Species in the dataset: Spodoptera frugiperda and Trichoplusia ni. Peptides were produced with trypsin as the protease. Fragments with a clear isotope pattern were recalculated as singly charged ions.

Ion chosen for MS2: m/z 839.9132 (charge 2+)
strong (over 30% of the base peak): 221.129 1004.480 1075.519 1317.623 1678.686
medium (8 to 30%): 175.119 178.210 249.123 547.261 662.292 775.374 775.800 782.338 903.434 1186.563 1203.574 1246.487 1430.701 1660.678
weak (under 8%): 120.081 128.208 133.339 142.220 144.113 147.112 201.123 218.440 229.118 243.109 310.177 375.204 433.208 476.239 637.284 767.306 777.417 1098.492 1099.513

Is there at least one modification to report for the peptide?
Yes. Present: deamidation on N10.

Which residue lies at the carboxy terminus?
R = arginine.

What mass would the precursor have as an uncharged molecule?
1677.812 Da, found by subtracting 1.00728 from the m/z and multiplying the difference by 2.

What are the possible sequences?
TFINQATQIN[+0.9840]AWDR
Reliability: 0.99

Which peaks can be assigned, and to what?
120.081 is Imm-F | 175.119 is y1 | 201.123 is int(IN[+0.9840]-28) | 221.129 is a2 | 229.118 is int(IN[+0.9840]) | 243.109 is int(NQ) | 249.123 is b2 | 375.204 is int(FIN) | 547.261 is y4 | 662.292 is y5 | 775.374 is y6 | 903.434 is y7 | 1004.480 is y8 | 1075.519 is y9 | 1186.563 is b11-17 | 1203.574 is y10 | 1317.623 is y11 | 1430.701 is y12

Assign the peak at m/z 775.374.
The peak at m/z 775.374 belongs to y6, i.e. the last 6 residues (INAWDR), charge 1+.

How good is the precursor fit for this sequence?
Expected m/z 839.9128; deviation +0.5 ppm.

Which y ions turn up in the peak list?
y1, y4, y5, y6, y7, y8, y9, y10, y11 and y12.